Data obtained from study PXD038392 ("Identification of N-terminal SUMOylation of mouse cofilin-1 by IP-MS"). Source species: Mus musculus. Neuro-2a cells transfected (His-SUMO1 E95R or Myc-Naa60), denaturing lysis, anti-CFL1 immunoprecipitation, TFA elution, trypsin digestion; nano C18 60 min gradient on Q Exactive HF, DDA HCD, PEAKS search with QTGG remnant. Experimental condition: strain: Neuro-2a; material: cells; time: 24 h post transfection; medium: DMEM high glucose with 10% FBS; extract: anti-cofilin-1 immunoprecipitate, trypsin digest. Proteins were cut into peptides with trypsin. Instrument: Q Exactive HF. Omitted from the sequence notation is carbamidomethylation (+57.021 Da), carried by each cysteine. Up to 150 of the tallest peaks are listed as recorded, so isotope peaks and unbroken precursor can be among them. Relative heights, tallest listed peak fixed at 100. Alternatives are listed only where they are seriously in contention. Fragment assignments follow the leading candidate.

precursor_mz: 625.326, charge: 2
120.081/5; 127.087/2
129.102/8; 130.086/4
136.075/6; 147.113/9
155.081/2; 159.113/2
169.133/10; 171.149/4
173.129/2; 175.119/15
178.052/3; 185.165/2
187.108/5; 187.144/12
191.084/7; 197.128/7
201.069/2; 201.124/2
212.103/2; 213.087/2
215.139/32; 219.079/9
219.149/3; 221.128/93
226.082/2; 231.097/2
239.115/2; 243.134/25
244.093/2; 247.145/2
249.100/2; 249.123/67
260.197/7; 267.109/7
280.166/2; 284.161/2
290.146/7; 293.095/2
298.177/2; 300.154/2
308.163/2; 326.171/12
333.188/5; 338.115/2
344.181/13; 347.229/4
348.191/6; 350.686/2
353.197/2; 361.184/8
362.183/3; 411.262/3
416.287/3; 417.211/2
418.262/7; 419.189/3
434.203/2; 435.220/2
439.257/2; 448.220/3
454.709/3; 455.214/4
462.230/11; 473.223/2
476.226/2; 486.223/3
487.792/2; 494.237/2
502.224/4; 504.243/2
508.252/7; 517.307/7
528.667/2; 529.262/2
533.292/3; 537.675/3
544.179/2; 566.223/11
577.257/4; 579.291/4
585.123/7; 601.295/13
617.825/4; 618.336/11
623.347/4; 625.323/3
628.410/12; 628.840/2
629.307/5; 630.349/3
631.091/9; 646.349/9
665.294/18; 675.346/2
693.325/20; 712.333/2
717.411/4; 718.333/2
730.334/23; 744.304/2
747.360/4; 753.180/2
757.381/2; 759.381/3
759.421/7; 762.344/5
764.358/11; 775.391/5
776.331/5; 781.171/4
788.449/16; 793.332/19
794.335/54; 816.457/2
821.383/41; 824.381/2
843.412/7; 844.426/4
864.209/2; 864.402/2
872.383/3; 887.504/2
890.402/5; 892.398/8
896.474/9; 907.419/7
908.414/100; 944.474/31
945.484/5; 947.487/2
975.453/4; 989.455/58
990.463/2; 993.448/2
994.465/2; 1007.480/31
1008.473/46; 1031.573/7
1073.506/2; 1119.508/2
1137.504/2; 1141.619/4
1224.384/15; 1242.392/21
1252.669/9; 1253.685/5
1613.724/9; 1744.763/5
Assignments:
y1: 147.113
y2: 260.197
y4: 416.287
y7: 717.411
y8: 788.449
y11: 1031.573
b2: 219.079
y1-H2O: 129.102
y1-NH3: 130.086
b2-CH4SO: 155.081
b2-H2O: 201.069
a2: 191.084
precursor^2: 625.323
Match: M[Oxidation]ASGVAVSDGVIK
Match probability: 0.90
Modified residues: oxidation on M1 | Chemical formula: C52H92N14O19S | Bond coverage: 6 of 12 | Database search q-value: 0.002 | Protein: Cofilin-1 (Cfl1, P18760) | Residues: 1-13 | Taxon: Mus musculus | Observed mass: 1248.637 Da | Order not fixed by the main ion series: M1-A2, S3-V5, V7-D9, G10-V11